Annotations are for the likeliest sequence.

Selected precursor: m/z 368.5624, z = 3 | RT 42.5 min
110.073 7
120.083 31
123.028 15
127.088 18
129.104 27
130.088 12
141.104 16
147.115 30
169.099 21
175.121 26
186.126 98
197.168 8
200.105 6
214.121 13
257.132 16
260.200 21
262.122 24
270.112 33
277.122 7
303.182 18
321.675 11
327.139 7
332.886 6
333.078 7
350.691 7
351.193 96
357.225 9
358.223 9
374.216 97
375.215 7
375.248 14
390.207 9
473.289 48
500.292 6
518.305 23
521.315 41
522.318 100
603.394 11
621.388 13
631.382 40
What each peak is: y1 = 175.121 | y2 = 303.182 | y3 = 374.216 | y4 = 473.289 | b4 = 518.305 | b5 = 631.382 | b3-H2O++ = 186.126 | b4-H2O = 500.292 | b6-NH3++ = 357.225 | a5 = 603.394 | int. LFE = 390.207 | immonium F = 120.083
ID: KLFEIVAQR (firm, 99%)
Elemental formula: C51H86N14O13
Calculated monoisotopic mass: 1102.6499 Da
Bonds covered: 5 of 8
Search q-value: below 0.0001

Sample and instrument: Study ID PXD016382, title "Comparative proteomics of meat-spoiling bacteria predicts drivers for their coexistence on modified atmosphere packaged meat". Recorded for this sample: material: bacterial cells; medium: meat simulation medium; time: exponential growth phase. The peptides come from proteins digested with trypsin. Instrument used: Q Exactive HF-X. Fragmentation used: HCD.